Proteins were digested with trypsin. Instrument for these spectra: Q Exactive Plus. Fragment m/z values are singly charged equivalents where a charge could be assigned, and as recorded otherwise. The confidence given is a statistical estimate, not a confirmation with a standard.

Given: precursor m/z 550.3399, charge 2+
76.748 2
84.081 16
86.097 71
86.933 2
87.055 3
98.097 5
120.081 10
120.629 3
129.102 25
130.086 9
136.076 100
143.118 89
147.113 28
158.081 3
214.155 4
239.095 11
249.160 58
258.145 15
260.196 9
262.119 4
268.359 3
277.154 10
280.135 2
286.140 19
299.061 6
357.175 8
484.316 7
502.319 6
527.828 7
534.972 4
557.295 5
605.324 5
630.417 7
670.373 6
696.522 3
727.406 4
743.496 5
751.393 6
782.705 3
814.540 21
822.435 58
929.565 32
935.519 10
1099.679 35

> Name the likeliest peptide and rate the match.
(+57.02)-LDAIKEILK
Certainty: fairly confident

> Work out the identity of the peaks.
{"84.081": "imm K-NH3", "86.097": "imm L/I", "129.102": "y1-H2O", "130.086": "y1-NH3", "143.118": "a1", "147.113": "y1", "258.145": "a2", "260.196": "y2", "286.140": "b2", "357.175": "b3", "484.316": "y4-H2O", "502.319": "y4", "630.417": "y5", "727.406": "b6", "743.496": "y6", "814.540": "y7", "929.565": "y8"}